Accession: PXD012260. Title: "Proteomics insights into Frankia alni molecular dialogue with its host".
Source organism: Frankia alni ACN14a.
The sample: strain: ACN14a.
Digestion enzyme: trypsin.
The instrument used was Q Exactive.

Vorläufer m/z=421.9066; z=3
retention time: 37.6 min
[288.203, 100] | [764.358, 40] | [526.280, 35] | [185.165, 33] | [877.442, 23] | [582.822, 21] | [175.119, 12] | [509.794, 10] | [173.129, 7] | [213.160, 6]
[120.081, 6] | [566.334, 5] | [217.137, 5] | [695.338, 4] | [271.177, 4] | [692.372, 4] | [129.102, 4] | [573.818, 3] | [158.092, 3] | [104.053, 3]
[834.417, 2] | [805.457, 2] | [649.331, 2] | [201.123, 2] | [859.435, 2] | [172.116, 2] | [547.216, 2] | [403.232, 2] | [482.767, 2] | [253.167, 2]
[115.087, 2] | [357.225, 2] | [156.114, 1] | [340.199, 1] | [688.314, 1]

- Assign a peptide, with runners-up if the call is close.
  VLSIRYEDLR - 99%

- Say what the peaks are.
  * 175.119 = y1
* 288.203 = y2
* 403.232 = y3
* 695.338 = y5
* 482.767 = y7++
* 526.280 = y8++
* 582.822 = y9++
* 213.160 = b2
* 158.092 = y1-NH3
* 271.177 = y2-NH3
* 834.417 = y6-NH3
* 573.818 = y9-H2O++
* 185.165 = a2
* 173.129 = int(LS-CO)
* 201.123 = int(LS)
* 357.225 = int(SIR)

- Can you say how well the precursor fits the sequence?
  Compared with the calculated m/z (421.9067), the error amounts to -0.2 ppm.